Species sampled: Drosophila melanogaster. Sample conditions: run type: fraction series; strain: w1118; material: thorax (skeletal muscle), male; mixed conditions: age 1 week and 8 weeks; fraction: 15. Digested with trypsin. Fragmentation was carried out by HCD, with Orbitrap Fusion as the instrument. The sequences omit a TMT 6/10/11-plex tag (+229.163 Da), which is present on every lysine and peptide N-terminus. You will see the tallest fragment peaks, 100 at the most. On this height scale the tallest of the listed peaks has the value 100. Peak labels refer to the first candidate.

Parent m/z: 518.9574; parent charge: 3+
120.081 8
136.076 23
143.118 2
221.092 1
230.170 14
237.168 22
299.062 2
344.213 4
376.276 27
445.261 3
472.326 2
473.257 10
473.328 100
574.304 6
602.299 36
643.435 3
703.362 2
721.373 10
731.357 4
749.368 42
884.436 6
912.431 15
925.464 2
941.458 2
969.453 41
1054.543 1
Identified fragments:
ion	m/z
y1 +K	376.28
y2 +P	473.33
y2(2+)	237.17
y4 +GI	643.44
b1 +N	344.21
b2 +E	473.26
b3 +E	602.30
b4 +F	749.37
b5 +Y	912.43
b6 +G	969.45
b4-H2O	731.36
a2	445.26
a3	574.30
a4	721.37
a5	884.44
a6	941.46
internal YG	221.09
imm(F)	120.08
imm(Y)	136.08
tag ion	230.17
Potential peptides:
#1 NEEFYGIPK (prob. 0.99)
Modified residues: only the fixed ones
Calculated monoisotopic mass: 1553.8495 Da
Mass error: +0.5 ppm
Matched intensity: 97%
Cleavages seen: 8 of 8
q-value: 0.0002
Organism: Drosophila melanogaster